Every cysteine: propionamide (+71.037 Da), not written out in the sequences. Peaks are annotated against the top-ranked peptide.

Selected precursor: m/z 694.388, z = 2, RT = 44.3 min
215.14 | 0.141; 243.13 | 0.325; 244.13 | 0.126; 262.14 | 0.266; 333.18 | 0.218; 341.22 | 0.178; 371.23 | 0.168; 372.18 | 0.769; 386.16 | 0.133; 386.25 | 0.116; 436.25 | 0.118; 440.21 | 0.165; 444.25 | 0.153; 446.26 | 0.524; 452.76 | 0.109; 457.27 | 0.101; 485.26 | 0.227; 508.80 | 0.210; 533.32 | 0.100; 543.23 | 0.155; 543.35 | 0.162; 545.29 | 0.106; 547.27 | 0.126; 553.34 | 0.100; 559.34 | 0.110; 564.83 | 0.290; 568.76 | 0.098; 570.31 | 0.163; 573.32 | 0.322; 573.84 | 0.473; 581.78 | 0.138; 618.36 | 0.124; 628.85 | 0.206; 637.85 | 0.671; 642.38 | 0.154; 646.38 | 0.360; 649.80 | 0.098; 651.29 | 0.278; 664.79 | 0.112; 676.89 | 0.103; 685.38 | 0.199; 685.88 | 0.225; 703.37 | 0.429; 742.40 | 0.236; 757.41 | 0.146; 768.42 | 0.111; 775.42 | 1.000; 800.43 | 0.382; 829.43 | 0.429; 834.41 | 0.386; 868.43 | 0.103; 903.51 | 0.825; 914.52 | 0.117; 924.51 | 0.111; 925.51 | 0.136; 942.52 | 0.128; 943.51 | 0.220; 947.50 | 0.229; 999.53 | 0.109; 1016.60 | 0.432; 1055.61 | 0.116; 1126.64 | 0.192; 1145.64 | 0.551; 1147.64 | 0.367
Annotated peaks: y2 262.14 | y3 333.18 | y4 446.26 | y5 559.34 | y6 646.38 | y7 775.42 | y8 903.51 | y9 1016.60 | y9²⁺ 508.80 | y10 1145.64 | y10²⁺ 573.32 | y11²⁺ 637.85 | b2 243.13 | b3 372.18 | b4 485.26 | b6 742.40 | b7 829.43 | b8 942.52 | b9 1055.61 | b10 1126.64 | y2-H2O 244.13 | y7-H2O 757.41 | y11-H2O²⁺ 628.85 | b8-H2O 924.51 | a2 215.14 | a8 914.52 | prec-H2O²⁺ 685.38 | prec-NH3²⁺ 685.88 | internal ELK 371.23
Proposed sequence: LEELKESILADK, confident
Molecular formula: C61H106N14O22
Calculated mass: 1386.7606 Da
Bond coverage: 10 of 11
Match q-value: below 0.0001
Species: Homo sapiens
Residues whose order the peaks leave open: D11-K12

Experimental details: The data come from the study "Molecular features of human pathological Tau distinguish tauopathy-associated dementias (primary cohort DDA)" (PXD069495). The sample material stems from Homo sapiens. Sample conditions: material: cerebral cortex; clinical group: Alzheimer disease; extract: sarkosyl-insoluble fraction. Protein digestion was performed with trypsin. What were the spectra measured on? timsTOF Pro.